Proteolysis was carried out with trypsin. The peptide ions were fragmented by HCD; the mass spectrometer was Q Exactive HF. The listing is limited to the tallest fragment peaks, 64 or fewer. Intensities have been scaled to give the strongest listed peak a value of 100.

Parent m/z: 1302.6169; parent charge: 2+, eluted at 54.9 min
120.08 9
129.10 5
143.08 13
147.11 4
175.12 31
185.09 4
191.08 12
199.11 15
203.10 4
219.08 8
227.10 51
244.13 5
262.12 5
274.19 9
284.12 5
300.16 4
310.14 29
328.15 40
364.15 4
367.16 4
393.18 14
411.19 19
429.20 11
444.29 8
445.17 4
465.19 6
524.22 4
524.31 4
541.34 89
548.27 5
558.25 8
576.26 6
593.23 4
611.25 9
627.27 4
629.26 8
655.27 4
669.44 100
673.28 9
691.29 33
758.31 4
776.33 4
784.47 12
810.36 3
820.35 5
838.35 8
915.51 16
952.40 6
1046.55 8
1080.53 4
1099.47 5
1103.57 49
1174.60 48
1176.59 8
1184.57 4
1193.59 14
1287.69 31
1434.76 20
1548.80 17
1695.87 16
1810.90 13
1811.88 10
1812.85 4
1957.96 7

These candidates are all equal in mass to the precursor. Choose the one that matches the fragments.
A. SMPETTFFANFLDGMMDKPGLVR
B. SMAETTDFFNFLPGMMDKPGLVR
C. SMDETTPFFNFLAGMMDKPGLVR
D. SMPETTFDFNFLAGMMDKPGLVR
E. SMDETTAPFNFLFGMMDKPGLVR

The peptide is SMPETTFDFNFLAGMMDKPGLVR (D). The matched b and y ions number 15 for A, 11 for B, 16 for C, 20 for D and 11 for E.

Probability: 99%
Peak assignments: {"immonium F": 120.08, "y(1)": 175.12, "internal TT-H2O": 185.09, "a(2)": 191.08, "internal PE-CO": 199.11, "internal TT": 203.10, "b(2)": 219.08, "internal PE": 227.10, "internal DK": 244.13, "internal FN": 262.12, "y(2)": 274.19, "internal PET-H2O": 310.14, "internal PET": 328.15, "internal TFD": 364.15, "internal PETT": 429.20, "y(4)": 444.29, "b(4)": 445.17, "internal TTFD": 465.19, "y(5)": 541.34, "internal PETTF": 576.26, "b(6)-H2O": 629.26, "y(6)": 669.44, "internal PETTFD": 691.29, "b(7)-H2O": 776.33, "y(7)": 784.47, "y(8)": 915.51, "y(9)": 1046.55, "y(19)²⁺": 1080.53, "y(10)": 1103.57, "y(11)": 1174.60, "y(21)-H2O²⁺": 1184.57, "y(21)²⁺": 1193.59, "y(12)": 1287.69, "y(13)": 1434.76, "y(14)": 1548.80, "y(15)": 1695.87, "y(16)": 1810.90, "y(17)": 1957.96}